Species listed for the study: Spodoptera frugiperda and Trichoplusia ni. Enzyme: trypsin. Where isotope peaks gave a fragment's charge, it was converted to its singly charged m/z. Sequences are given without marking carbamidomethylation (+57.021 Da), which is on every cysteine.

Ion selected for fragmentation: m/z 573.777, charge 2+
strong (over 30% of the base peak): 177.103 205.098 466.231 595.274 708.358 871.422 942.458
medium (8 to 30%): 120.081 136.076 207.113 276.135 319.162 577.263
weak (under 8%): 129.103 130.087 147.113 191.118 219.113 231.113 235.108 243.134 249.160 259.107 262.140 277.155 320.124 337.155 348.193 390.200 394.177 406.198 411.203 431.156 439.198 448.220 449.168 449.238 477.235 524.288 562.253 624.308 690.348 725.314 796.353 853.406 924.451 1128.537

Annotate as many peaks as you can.
y_1 +K 147.113
y_2 +D 262.140
y_3 +G 319.162
y_4 +F 466.231
y_5 +E 595.274
y_6 +I 708.358
y_7 +Y 871.422
y_8 +A 942.458
b_2 +GF 205.098
b_3 +A 276.135
b_4 +Y 439.198
y_1-H2O 129.103
y_1-NH3 130.087
y_4-H2O 448.220
y_5-H2O 577.263
y_6-H2O 690.348
y_7-H2O 853.406
y_8-H2O 924.451
a_2 177.103
a_4 411.203
internal-FA-CO 191.118
internal-AY-CO 207.113
internal-FA 219.113
internal-AY 235.108
internal-IE 243.134
internal-YI-CO 249.160
internal-YI 277.155
internal-FGD 320.124
internal-AYI 348.193
internal-IEF 390.200
internal-YIE 406.198
internal-EFGD 449.168
internal-AYIE 477.235
imm. F 120.081
imm. Y 136.076

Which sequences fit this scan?
1. GFAYIEFGDK 0.99

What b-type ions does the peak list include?
b2, b3 and b4.

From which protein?
Polyadenylate-binding protein 2 (LOC118265747, A0A9R0CZF2, Spodoptera frugiperda), residues 139 to 148; number of other genes with the same peptide: 2.

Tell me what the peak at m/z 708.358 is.
The signal at m/z 708.358 corresponds to y_6, namely the last 6 residues (IEFGDK), charge 1+.